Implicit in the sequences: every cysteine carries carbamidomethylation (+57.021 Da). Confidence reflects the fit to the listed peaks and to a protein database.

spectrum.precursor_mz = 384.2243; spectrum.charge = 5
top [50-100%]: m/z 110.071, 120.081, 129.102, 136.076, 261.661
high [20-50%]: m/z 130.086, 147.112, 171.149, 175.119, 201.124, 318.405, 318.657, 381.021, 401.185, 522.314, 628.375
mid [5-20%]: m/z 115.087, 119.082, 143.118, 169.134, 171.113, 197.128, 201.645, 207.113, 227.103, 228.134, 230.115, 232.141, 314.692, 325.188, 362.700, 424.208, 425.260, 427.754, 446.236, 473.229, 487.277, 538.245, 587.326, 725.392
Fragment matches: 120.081 immonium F, 129.102 y1-H2O, 130.086 y1-NH3, 147.112 y1, 201.645 y3++, 314.692 y5++, 325.188 y8+++, 487.277 y8++, 628.375 y5
Putative peptide: KFSKPDLKPFTPEVRK [0.90]
Modifications: none; Elemental formula: C90H145N23O23; Calculated monoisotopic mass: 1916.0884 Da; Precursor mass error: -1.7 ppm; Share of listed intensity explained: 27%; Species: Mus musculus; Neutral mass: 1916.085 Da

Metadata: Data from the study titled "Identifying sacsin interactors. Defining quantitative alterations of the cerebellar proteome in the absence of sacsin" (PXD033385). Organisms in this study: Homo sapiens and Mus musculus. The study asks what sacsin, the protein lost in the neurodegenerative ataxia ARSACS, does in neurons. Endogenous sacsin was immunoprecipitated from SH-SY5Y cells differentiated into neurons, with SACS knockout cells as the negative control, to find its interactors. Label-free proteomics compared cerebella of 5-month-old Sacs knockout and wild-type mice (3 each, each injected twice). Conditions of this sample: strain: C57BL/6; material: cerebellum; genotype: wild type; extract: whole tissue lysate (8 M urea); method: Orbitrap Exploris 480. The enzyme used for digestion was trypsin. These are HCD spectra.